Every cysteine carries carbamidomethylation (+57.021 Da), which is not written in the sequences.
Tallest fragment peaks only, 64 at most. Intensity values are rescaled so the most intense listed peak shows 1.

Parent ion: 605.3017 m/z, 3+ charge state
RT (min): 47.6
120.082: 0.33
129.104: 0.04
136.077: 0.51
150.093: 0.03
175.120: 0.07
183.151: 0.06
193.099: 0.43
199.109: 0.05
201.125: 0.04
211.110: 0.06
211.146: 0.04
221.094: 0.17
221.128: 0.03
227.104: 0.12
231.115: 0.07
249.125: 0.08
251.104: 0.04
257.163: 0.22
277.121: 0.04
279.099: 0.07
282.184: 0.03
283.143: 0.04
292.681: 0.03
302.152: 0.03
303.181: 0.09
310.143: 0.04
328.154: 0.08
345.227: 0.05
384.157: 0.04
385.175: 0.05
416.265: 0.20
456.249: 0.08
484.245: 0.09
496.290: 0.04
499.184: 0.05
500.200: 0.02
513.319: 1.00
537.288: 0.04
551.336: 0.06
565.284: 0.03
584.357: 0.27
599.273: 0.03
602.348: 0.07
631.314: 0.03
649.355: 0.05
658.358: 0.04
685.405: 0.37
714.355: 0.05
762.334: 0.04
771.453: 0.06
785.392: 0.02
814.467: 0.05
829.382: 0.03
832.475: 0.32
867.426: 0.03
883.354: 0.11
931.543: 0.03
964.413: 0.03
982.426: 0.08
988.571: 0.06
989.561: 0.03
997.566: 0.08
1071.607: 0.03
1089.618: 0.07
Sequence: GYYDPETGVFTAPLAGR
Match confidence: 99%
Modified residues: none
Chemical formula: C83H120N20O26
Theoretical neutral mass: 1812.8683 Da
Matched intensity: 84%
Species: Homo sapiens
Precursor neutral mass: 1812.883 Da
Peak assignments: immonium F at 120.08, immonium Y at 136.08, y1 at 175.12, int PL-CO at 183.15, a2 at 193.10, int PE-CO at 199.11, int PL at 211.15, b2 at 221.09, int PE at 227.10, int FT-H2O at 231.12, int FT at 249.13, int YD-CO at 251.10, y5^2 at 257.16, int YD at 279.10, int APL at 282.18, y6^2 at 292.68, y3 at 303.18, int PET-H2O at 310.14, int PET at 328.15, b3 at 384.16, int PETG at 385.18, y4 at 416.27, int PETGV at 484.25, y5-NH3 at 496.29, b4 at 499.18, y5 at 513.32, y6 at 584.36, int PETGVF at 631.31, y13-H2O^2 at 649.36, y13^2 at 658.36, y7 at 685.41, y8-H2O at 814.47, y8 at 832.48, b8 at 883.35, y9 at 931.54, b9-H2O at 964.41, b9 at 982.43, y10 at 988.57, y11-H2O at 1071.61, y11 at 1089.62

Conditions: Organism(s): Homo sapiens. Method used for fragmentation: HCD.